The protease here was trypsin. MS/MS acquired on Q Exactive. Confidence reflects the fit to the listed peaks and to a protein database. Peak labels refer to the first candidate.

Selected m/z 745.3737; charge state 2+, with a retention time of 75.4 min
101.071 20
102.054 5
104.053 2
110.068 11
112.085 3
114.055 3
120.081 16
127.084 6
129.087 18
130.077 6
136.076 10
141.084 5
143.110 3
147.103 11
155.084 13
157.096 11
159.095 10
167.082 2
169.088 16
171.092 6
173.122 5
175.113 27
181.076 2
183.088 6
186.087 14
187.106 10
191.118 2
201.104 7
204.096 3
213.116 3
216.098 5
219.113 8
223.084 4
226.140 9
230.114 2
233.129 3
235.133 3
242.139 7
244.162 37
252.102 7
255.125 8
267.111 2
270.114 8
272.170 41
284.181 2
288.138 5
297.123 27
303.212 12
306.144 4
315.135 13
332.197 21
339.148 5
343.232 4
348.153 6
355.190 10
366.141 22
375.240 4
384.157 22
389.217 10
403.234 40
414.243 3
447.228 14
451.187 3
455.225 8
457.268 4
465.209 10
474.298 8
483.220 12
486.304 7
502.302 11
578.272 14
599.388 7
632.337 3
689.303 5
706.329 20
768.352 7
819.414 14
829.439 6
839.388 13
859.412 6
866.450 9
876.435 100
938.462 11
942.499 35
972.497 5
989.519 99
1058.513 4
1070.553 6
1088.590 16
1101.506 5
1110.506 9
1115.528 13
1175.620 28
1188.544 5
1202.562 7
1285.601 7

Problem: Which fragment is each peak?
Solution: 447.23 is y4; 578.27 is y5; 706.33 is y6; 819.41 is y7; 876.44 is y8; 989.52 is y9; 1088.59 is y10; 1175.62 is y11; 689.30 is y6-NH3; 859.41 is y8-NH3; 972.50 is y9-NH3; 297.12 is b3-H2O; 483.22 is b5-H2O; 102.05 is a1; 101.07 is imm Q; 104.05 is imm M

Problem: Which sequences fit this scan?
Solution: EGQSVIGLQMGTNR
Conf.: 0.99
Other contenders: none found

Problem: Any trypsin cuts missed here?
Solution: No site was missed.

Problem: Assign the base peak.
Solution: That peak, m/z 876.435, is y8: the last 8 residues (GLQMGTNR), charge 1+.

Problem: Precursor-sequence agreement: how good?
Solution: That is an error of -1.8 ppm, since the calculated m/z is 745.3750.

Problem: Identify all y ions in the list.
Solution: y4, y5, y6, y7, y8, y9, y10 and y11.